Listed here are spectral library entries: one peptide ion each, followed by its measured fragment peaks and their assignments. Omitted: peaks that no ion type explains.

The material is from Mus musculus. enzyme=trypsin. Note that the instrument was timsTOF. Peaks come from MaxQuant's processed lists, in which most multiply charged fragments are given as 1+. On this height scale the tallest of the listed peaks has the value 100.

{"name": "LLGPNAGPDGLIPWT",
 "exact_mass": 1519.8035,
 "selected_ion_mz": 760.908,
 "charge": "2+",
 "masses": [284.139,403.198,256.146,385.187,306.145,1005.537,199.180,1118.621,159.092,988.512,875.427,892.451,288.134,227.176,284.197,1101.596,566.332,478.266,606.326,549.306,835.430,383.193,340.161,987.528,1100.606,977.547,270.107,818.405],
 "heights": [100,77,58,30,26,17,13,12,12,11,9,8,7,7,6,6,5,5,4,4,4,4,4,4,3,3,3,3],
 "ann": ["int PW","y3","int PW-CO","y3-H2O","y2","b11","a2","b12","Imm-W","b11-NH3","b10-NH3","b10","y2-H2O","b2","b3","b12-NH3","b6","b5-NH3","b7-NH3","b6-NH3","b9","int PDGL","int GPNA","b11-H2O","b12-H2O","a11","int GPD","b9-NH3"]}
Est. probability: 99%

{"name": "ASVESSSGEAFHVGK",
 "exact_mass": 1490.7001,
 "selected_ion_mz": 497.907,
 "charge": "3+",
 "masses": [129.102,147.113,204.134,159.077,110.072,844.431,131.082,120.081,240.134,187.108,130.086,587.329,658.369,303.203,440.262],
 "heights": [100,88,82,65,55,52,51,49,44,43,41,36,33,29,29],
 "ann": ["y1-H2O","y1","y2","b2","Imm-H","y8","a2","Imm-F","b3-H2O","y2-NH3","y1-NH3","y5","y6","y3","y4"]}
Est. probability: 99%